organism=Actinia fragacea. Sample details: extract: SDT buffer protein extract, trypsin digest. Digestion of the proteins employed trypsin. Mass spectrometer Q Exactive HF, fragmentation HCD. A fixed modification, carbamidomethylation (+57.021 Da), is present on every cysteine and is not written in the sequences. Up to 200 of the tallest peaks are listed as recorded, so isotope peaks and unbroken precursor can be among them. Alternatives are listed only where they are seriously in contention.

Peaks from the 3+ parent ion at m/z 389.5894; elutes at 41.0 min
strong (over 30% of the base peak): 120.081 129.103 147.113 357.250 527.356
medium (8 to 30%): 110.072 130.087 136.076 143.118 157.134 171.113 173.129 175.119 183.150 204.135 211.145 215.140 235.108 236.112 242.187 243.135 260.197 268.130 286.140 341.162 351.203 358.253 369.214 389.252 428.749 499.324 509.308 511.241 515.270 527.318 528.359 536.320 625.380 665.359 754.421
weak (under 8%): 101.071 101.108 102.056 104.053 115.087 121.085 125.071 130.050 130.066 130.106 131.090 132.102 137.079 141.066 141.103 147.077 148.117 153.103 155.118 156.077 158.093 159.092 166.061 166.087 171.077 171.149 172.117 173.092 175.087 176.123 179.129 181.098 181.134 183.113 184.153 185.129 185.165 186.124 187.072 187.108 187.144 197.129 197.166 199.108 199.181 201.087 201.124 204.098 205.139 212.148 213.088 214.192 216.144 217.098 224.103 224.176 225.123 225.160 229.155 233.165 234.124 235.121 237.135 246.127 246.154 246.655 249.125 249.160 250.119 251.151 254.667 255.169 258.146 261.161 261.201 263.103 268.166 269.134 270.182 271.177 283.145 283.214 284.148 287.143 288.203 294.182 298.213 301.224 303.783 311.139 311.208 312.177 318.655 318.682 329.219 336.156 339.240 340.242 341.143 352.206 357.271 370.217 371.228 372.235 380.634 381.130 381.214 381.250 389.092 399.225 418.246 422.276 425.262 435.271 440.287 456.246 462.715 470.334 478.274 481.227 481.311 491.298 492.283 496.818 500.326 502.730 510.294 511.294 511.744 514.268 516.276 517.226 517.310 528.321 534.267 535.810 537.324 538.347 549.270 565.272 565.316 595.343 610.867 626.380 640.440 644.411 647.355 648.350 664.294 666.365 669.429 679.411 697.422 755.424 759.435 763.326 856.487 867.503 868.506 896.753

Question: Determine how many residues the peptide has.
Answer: 11 residues long.

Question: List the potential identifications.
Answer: KIPTSIGIPLK (firm, 99%)

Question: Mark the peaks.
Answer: y1 (147.113), y2 (260.197), y3 (357.250), y3++ (179.129), y4 (470.334), y5 (527.356), y6 (640.440), b2 (242.187), b3 (339.240), b4 (440.287), b5 (527.318), b7 (697.422), y1-H2O (129.103), y1-NH3 (130.087), b2-H2O (224.176), b2-NH3 (225.160), b4-H2O (422.276), b5-H2O (509.308), b5-NH3 (510.294), b7-H2O (679.411), a1 (101.108), a2 (214.192), a5 (499.324), a7 (669.429), int(SIG) (258.146), int(PTS-H2O) (268.130), int(GIP) (268.166), int(PTS) (286.140), int(SIGI) (371.228), int(IGIP) (381.250), int(IPTS) (399.225), int(PTSIG) (456.246), y1-NH3 M+1 (131.090), y1 M+1 (148.117), y2 M+1 (261.201), int(PTS-H2O) M+1 (269.134), int(PTS) M+1 (287.143), b3 M+1 (340.242), y3 M+1 (358.253), int(SIGI) M+1 (372.235), a5 M+1 (500.326), b5-NH3 M+1 (511.294), b5 M+1 (528.321), y5 M+1 (528.359)

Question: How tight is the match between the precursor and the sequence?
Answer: Computed m/z 389.5884, giving +2.5 ppm error.

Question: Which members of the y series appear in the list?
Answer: y1, y2, y3, y4, y5 and y6.